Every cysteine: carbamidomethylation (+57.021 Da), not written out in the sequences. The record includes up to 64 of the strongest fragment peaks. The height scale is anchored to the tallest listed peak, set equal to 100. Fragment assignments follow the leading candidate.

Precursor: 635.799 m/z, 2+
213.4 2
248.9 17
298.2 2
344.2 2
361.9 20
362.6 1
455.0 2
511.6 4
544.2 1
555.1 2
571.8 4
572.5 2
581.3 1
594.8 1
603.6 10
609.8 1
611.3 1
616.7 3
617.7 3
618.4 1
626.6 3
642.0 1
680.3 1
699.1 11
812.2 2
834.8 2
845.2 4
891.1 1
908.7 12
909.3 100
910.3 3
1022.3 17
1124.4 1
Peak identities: 555.1 [y4], 699.1 [y6 +GS], 812.2 [y7 +L], 909.3 [y8 +P], 1022.3 [y9 +I], 511.6 [y9²⁺], 248.9 [b2 +TM[Oxidation]], 361.9 [b3 +I], 626.6 [p-H2O²⁺], 910.3 [y8 M+1]
Potential peptides:
1. TM[Oxidation]IPLGSCTM[Oxidation]K (0.99)
Explained intensity: 75% | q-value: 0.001 | Measured neutral mass: 1269.583 Da | Order not shown by the fragments: T1-M2, G6-S7, C8-K11

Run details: Proteolysis: trypsin. The peptide ions were fragmented by CID; the mass spectrometer was LTQ Orbitrap. Fragment tolerance: 0.5 m/z.